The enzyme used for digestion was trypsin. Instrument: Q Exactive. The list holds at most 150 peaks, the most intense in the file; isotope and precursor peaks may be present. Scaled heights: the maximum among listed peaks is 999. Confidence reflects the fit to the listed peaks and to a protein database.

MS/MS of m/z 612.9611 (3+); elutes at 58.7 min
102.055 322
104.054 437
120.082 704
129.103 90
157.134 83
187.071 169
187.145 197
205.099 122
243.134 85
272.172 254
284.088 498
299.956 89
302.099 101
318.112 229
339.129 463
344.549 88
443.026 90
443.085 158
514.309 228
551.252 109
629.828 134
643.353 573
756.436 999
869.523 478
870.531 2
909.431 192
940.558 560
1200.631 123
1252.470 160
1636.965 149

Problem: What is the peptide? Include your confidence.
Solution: EGDMFGEMALLENKPR [0.99]

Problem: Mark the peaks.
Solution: y2+ +PR at 272.172, y4+ +NK at 514.309, y5+ +E at 643.353, y6+ +L at 756.436, y7+ +L at 869.523, y8+ +A at 940.558, y10+ +EM at 1200.631, b2+ +EG at 187.071, b3+ +D at 302.099, b3-H2O+ at 284.088, a1+ at 102.055, internal FG at 205.099, internal LE at 243.134, internal GEM at 318.112, imm. M at 104.054, imm. F at 120.082, y7+ 13C at 870.531

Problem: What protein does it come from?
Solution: Cyclic nucleotide-binding domain protein (FUT82_03975, A0A0B7GWG4, Treponema phagedenis), residues 241 to 256; number of other genes with the same peptide: 2.

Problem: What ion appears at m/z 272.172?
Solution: The ion observed at m/z 272.172 is y2+. It represents the last 2 residues (PR), charge 1+.

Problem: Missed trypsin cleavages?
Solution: Zero missed sites.